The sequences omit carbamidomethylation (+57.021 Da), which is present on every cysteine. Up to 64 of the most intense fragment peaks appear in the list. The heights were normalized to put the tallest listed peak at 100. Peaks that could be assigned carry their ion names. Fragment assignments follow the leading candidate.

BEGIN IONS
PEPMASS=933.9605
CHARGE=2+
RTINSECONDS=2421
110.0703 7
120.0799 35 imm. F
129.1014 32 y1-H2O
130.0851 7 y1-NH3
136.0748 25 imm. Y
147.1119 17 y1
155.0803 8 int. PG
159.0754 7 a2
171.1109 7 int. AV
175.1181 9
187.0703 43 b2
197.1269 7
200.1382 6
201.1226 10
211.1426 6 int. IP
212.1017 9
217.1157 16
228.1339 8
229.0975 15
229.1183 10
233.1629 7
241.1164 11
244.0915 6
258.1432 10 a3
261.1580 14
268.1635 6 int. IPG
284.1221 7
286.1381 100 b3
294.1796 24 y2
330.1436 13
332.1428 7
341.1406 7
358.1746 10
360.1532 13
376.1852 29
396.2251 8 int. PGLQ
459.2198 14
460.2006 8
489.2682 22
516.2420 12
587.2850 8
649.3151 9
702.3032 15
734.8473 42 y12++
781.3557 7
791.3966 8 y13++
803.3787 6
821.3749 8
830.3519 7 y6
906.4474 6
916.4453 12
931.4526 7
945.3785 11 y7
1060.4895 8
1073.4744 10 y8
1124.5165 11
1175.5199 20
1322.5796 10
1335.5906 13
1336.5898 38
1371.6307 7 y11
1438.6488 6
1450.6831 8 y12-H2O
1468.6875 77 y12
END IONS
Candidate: DAVIPGLQKDYEEDFK
Match probability: 50%
Runners-up: DAVIPGIQKDYEEDFK, probability 50%
The sequence fits with Ile and with Leu.

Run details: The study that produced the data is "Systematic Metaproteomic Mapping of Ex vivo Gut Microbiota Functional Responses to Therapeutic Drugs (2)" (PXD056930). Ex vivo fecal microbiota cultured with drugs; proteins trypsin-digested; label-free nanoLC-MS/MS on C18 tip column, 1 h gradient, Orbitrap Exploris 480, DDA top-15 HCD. Proteins were cut into peptides with trypsin. Mass spectrometer: Orbitrap Exploris 480. Fragmentation method: HCD.